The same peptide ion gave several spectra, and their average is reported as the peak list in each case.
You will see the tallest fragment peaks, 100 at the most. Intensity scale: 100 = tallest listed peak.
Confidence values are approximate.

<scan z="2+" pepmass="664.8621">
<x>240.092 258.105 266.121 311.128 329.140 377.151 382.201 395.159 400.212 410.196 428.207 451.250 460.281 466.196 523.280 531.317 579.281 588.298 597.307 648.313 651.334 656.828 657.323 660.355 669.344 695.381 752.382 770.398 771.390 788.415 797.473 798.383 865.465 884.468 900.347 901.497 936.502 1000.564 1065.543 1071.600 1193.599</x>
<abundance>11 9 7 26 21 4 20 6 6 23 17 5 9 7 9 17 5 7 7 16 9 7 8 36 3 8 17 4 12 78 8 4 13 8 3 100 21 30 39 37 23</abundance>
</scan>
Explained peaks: y4 = 460.281, y5 = 531.317, y6 = 660.355, y7 = 788.415, y8 = 901.497, y8++ = 451.250, y9 = 1000.564, y10 = 1071.600, b2 = 258.105, b3 = 329.140, b4 = 428.207, b6 = 669.344, b7 = 798.383, y7-H2O = 770.398, y7-NH3 = 771.390, y8-NH3 = 884.468, b2-H2O = 240.092, b3-H2O = 311.128, b4-H2O = 410.196, b5-H2O = 523.280, b6-H2O = 651.334, b10-H2O = 1065.543, a4 = 400.212
Likeliest peptide: EQAVIQEATIAR [very high, 99%]
Formula: C56H97N17O20
Calculated monoisotopic mass: 1327.7096 Da
Intensity explained: 73%
Residues the ladder does not order: E1-Q2, T9-R12

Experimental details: Sampled organism(s): Zea mays. Fragmentation | CID.